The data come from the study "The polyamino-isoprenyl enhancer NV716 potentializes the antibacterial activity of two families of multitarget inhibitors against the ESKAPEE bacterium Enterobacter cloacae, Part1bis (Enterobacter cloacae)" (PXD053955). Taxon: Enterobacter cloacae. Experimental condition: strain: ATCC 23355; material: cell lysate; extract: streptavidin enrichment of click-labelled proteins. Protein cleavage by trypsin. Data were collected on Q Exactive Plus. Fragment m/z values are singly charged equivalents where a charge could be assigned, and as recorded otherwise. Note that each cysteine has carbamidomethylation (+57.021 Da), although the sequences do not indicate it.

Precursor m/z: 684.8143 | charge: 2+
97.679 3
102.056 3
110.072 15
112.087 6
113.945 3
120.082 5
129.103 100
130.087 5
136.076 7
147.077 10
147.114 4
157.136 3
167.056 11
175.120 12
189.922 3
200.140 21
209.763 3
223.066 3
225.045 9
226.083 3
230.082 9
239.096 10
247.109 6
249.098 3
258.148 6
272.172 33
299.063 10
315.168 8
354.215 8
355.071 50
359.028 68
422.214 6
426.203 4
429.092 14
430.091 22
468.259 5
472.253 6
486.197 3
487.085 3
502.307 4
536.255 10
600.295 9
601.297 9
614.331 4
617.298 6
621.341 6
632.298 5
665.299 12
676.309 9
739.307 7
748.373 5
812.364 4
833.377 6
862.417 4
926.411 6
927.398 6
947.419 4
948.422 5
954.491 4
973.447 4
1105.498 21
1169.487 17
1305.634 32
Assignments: imm. E 102.056; imm. F 120.082; y1-H2O 129.103; y1-NH3 130.087; y1 147.114; b2 200.140; y2-NH3 258.148; b3 315.168; y3 422.214; b4-NH3 426.203; y4-CH4SO 472.253; y4 536.255; y5-CH4SO 601.297; y5 665.299; p-NH3++ 676.309; y6 812.364; b7 833.377; y7 926.411; b8 947.419; y9-CH4SO 1105.498; y9 1169.487
Ranked matches:
1) AKDQNFENM(ox)QK | 99%
PTMs: oxidation on M9
Formula: C56H89N17O21S
Calculated monoisotopic mass: 1367.6140 Da
Precursor mass error: +0.1 ppm
Cleavages seen: 8 of 10
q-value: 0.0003
Source protein: nitrate reductase (quinone) (narH, A0A144I235)
Position in protein: 155-165
Species: Enterobacter cloacae